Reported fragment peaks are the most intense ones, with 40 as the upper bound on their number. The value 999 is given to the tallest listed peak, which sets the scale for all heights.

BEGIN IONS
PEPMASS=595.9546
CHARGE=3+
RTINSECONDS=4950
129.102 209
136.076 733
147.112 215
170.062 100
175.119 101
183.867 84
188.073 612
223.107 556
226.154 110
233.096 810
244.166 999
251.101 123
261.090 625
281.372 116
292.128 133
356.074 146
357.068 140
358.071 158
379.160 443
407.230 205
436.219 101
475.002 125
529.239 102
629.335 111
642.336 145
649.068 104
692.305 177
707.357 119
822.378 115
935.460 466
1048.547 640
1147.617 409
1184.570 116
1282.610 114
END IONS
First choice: MESYQVLLDHYYPK
Conf.: 99%
Mods: none | Chemical formula: C83H120N18O24S | Calculated mass: 1784.8444 Da | Mass error: -1.3 ppm | Explained intensity: 75% | Bond coverage: 9 of 13 | Protein match: Sulfate adenylyltransferase (sat, O34764) | Protein positions: 228-241 | Residues the ladder does not order: M1-E2, S3-Q5, H10-Y11
Peaks accounted for: y(1)+ = 147.112, y(2)+ = 244.166, y(3)+ = 407.230, y(5)+ = 707.357, y(6)+ = 822.378, y(7)+ = 935.460, y(8)+ = 1048.547, y(9)+ = 1147.617, b(2)+ = 261.090, y(1)-H2O+ = 129.102, y(2)-H2O+ = 226.154, y(10)-H2O++ = 629.335, a(2)+ = 233.096, int SY-CO = 223.107, int SY = 251.101, int YQ = 292.128, int SYQ = 379.160, int LDHY = 529.239, imm(Y) = 136.076

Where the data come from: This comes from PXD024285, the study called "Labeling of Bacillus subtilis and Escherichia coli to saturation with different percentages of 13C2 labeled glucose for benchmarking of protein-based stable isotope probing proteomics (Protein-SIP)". Species listed for the study: Escherichia coli and Bacillus subtilis subsp. subtilis 6051-HGW. Sample conditions: strain: ATCC 6051; material: cells; medium: Bacillus minimal medium with glucose; treatment: glucose-2-13C labeling; dose: 0% 13C2 glucose (natural abundance). The enzyme used for digestion was trypsin. Instrument: Q Exactive Plus; fragmentation: HCD.